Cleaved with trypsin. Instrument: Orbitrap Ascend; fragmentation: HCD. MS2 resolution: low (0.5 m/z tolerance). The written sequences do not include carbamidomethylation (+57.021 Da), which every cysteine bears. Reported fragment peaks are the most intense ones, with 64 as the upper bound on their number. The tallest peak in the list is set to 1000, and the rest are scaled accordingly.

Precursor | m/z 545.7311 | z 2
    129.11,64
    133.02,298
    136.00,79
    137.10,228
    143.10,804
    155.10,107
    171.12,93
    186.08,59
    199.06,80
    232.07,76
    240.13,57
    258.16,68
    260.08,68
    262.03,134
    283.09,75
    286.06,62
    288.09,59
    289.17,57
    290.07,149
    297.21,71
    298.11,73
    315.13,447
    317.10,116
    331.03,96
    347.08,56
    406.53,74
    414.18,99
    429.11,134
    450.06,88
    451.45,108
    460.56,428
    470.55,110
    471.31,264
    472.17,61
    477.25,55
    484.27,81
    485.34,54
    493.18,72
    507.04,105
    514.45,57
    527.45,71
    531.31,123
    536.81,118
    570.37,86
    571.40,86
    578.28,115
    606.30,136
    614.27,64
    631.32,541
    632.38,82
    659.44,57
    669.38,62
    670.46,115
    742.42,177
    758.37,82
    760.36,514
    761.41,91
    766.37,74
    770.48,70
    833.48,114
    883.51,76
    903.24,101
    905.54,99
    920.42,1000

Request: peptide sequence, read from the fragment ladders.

Given a precursor m/z of 545.7311 and a charge of 2+, the neutral mass equals 1089.448 Da.

y series, reading in from the C-terminus, initial value water plus a proton (19.018):
y 155.10: +136.08 = residues not identified by this step
y 315.13: +160.03 = C(+57.02)
y 414.18: +99.05 = V
y 471.31: +57.13 = G
y 631.32: +160.01 = C(+57.02)
y 760.36: +129.04 = E
y 920.42: +160.06 = C(+57.02)
MH+ - last y ion: 170.03 = possibly A + V, or G + L/I (order not shown)

These singly charged ions give only part of the sequence: <gap 170.03>CECGVC<gap 136.08>.

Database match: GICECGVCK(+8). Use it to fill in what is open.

Gap 170.03 -> GI (170.106)
Gap 136.08 -> K(+8) (136.109)
Whole peptide: calculated 1089.450 Da, measured 1089.448.

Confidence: high, 99%
Identified fragments: 137.10 y1-H2O, 143.10 a2, 155.10 y1, 171.12 b2, 297.21 y2-H2O, 298.11 y2-NH3, 315.13 y2, 414.18 y3, 460.56 y7²⁺, 471.31 y4, 472.17 y4 iso1, 536.81 parent-H2O²⁺, 614.27 y5-NH3, 631.32 y5, 632.38 y5 iso1, 758.37 b7-H2O, 760.36 y6, 761.41 y6 iso1, 920.42 y7